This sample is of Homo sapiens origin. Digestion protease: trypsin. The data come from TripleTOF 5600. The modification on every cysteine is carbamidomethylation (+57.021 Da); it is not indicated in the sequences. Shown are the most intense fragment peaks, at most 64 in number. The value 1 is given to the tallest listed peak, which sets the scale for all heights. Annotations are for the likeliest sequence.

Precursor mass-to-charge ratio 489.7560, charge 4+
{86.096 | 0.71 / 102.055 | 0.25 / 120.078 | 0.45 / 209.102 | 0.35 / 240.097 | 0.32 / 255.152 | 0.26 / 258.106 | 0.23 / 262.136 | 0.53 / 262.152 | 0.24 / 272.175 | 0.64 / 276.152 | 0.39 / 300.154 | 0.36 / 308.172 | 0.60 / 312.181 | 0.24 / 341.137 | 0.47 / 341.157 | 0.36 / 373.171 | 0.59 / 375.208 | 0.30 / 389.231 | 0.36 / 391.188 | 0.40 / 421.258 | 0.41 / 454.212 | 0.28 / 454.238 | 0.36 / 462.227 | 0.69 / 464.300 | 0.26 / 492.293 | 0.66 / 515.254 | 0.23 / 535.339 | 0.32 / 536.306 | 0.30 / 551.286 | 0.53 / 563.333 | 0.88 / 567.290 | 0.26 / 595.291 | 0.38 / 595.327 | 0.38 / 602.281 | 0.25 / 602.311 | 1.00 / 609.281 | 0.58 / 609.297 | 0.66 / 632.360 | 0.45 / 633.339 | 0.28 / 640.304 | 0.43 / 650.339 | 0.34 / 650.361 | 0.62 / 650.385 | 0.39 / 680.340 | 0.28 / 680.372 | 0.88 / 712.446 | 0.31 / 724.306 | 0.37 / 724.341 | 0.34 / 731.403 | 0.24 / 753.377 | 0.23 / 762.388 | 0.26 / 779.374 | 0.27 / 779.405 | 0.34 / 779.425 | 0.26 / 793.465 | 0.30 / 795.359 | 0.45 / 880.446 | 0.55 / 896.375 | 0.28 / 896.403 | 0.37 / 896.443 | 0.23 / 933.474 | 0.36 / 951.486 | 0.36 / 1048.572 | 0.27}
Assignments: 276.15 -> y2 +EK | 536.31 -> y4 +FL | 209.10 -> b2 +AH | 308.17 -> b3 +V | 421.26 -> b4 +L | 492.29 -> b5 +A | 563.33 -> b6 +A | 650.36 -> b7 +S | 933.47 -> y8-NH3 | 595.29 -> y10-H2O++ | 632.36 -> b7-H2O | 896.44 -> b17-H2O++ | 464.30 -> a5 | 86.10 -> imm(L/I) | 102.06 -> imm(E) | 120.08 -> imm(F)
Assignment: AHVLAASVEQATQNFLEK, probability 0.90
Modifications: none; Formula: C86H138N24O28; Calculated monoisotopic mass: 1955.0112 Da; Residues whose order the peaks leave open: A1-H2, V8-N14, F15-L16, E17-K18